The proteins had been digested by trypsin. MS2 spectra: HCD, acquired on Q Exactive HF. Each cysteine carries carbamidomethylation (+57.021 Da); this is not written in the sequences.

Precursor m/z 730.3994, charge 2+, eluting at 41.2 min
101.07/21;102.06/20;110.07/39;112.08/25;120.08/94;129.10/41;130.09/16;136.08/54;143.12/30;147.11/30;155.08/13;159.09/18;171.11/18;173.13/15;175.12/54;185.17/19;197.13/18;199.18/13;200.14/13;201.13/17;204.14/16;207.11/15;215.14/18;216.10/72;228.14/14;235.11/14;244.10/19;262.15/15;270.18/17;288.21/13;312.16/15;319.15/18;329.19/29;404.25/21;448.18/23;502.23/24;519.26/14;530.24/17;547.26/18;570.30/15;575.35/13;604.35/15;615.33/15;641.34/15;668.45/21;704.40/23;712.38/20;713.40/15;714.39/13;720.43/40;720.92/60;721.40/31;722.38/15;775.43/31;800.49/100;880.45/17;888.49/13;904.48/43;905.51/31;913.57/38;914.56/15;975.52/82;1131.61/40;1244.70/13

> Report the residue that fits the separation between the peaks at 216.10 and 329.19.
The distance between the peaks is 113.09, which fits the residue mass of leucine or isoleucine (L/I), 113.08.

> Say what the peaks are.
175.12: y1+ +R, 262.15: y2+ +S, 575.35: y5+ +TLV, 704.40: y6+ +E, 775.43: y7+ +A, 904.48: y8+ +E, 975.52: y9+ +A, 1131.61: y10+ +K[+27.9949], 1244.70: y11+ +L, 216.10: b2+ +TN, 329.19: b3+ +L, 721.40: precursor-H2O++, 102.06: imm. E

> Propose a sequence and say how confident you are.
#1 TNLK[+27.9949]AEAETLVSR (good, 90%)